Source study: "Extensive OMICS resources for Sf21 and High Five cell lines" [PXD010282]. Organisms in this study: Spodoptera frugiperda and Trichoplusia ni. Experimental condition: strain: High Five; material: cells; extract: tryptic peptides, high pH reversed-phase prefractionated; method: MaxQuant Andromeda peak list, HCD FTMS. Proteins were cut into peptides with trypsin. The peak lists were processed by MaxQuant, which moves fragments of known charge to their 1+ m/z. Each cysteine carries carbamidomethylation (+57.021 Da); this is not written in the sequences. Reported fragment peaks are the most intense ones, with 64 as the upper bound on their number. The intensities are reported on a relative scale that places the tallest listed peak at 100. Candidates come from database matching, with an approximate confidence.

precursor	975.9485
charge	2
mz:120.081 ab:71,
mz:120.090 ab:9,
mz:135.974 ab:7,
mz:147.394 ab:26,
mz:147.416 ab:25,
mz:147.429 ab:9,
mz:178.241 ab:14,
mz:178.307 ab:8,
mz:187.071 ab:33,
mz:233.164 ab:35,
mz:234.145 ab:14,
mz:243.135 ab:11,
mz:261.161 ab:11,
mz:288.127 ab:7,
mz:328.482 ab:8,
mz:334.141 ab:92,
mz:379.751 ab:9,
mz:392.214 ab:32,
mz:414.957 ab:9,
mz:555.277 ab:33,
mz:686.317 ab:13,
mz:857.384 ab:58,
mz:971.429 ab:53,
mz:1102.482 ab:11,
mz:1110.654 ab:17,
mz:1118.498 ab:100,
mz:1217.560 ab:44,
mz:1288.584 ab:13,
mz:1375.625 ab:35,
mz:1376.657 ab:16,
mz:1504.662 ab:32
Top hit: GEFIESAVFNGNMYGTSK
Certainty: 99%
Formula: C86H127N21O29S; Theoretical neutral mass: 1949.8829 Da; Matched intensity: 80%; Cleavages seen: 13 of 17; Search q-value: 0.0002; Taxon: Trichoplusia ni; Order not fixed by the main ion series: G1-E2, G11-N12, G15-T16, S17-K18
Ion assignments: [(234.145, "y2"), (392.214, "y4"), (555.277, "y5"), (686.317, "y6"), (857.384, "y8"), (971.429, "y9"), (1118.498, "y10"), (1217.560, "y11"), (1288.584, "y12"), (1375.625, "y13"), (1504.662, "y14"), (187.071, "b2"), (334.141, "b3"), (233.164, "internal FI-CO"), (243.135, "internal IE"), (261.161, "internal FI"), (120.081, "immonium F")]